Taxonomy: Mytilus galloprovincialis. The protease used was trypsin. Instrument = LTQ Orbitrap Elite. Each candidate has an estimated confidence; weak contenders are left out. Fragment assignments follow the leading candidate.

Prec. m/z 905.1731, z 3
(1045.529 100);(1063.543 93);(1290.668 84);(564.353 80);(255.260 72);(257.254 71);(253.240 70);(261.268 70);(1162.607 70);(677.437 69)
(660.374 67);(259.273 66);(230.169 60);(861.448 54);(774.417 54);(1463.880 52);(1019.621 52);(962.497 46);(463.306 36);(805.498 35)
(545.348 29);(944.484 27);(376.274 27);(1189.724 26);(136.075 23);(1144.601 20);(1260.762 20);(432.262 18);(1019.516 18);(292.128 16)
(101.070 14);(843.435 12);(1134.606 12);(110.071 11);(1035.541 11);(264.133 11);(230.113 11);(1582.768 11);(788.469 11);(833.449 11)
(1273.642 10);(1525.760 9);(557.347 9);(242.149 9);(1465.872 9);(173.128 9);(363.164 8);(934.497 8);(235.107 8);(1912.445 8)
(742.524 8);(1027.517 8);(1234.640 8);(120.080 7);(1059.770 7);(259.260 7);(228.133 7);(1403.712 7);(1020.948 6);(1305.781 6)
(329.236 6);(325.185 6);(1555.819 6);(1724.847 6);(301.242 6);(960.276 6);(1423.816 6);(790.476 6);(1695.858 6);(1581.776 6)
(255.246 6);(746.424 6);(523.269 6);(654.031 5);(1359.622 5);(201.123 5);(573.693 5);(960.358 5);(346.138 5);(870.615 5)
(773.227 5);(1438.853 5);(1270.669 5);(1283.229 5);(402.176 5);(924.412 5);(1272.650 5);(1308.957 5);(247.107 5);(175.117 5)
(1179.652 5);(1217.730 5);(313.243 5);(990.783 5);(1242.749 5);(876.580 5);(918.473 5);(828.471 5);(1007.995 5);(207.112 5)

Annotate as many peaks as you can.
y1+ (376.27), y2+ (463.31), y3+ (564.35), y4+ (677.44), y5+ (805.50), y7+ (1019.62), y9+ (1189.72), y10+ (1260.76), b2+ (432.26), b3+ (545.35), b4+ (660.37), b5+ (774.42), b6+ (861.45), b7+ (962.50), b8+ (1063.54), b9+ (1162.61), b10+ (1290.67), b13+ (1581.78), y5-NH3+ (788.47), y10-H2O+ (1242.75), b6-H2O+ (843.44), b7-H2O+ (944.48), b8-H2O+ (1045.53), b9-H2O+ (1144.60), b10-H2O+ (1272.65), b10-NH3+ (1273.64), a5+ (746.42), a6+ (833.45), a7+ (934.50), a8+ (1035.54), internal TV-CO (173.13), internal TV (201.12), internal YA-CO (207.11), internal VQ (228.13), internal TQ (230.11), internal YA (235.11), internal QL (242.15), internal QY-CO (264.13), internal QY (292.13), internal QYA (363.16), immonium Q (101.07), immonium Y (136.08), intact tag (230.17), b13+ M+1 (1582.77)

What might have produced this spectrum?
(tmt)-TTLDNSTTVQYAGLITQLTSK(tmt) - 0.99